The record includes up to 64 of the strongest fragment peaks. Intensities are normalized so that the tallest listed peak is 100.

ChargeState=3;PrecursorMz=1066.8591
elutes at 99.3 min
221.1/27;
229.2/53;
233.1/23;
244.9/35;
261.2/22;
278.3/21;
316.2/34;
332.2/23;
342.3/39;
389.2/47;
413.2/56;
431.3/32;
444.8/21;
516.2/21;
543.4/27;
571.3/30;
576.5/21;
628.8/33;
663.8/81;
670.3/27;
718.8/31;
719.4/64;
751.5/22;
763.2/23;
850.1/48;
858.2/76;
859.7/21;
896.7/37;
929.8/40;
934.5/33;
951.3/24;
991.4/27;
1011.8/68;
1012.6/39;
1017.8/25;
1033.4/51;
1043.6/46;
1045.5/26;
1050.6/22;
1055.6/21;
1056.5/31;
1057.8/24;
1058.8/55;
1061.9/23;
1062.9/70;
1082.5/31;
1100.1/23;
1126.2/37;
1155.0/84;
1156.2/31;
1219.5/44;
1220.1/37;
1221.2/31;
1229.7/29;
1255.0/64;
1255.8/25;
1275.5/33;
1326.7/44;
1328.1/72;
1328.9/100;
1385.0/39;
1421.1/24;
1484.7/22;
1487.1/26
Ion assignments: y10+ 1082.5; y11+ 1229.7; y12+ 1326.7; y15++ 858.2; y20++ 1126.2; y20+++ 751.5; y21++ 1155.0; y22++ 1219.5; y23++ 1255.0; y24++ 1328.1; y25++ 1385.0; b2+ 229.2; b4+ 431.3; b14+ 1484.7; a3+ 332.2; b4-H2O+ or y7++ 413.2
What it could be:
1) EVMALFAEGGLRPLPYQPFAADETSDAFR (confidence 90%)
PTMs: none | Formula: C145H216N36O44S | Precursor mass error: +2.0 ppm | Share of listed intensity explained: 30% | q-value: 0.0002 | Observed mass: 3197.555 Da

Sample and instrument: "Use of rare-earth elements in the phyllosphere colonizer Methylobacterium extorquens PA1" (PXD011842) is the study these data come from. organism=Methylorubrum extorquens PA1. Sample conditions: strain: PA1; material: bacterial cells. Proteins were cut into peptides with trypsin. For these measurements the instrument was Orbitrap Fusion and fragmentation was done by HCD. Fragment masses are of low resolution, good to about 0.5 m/z.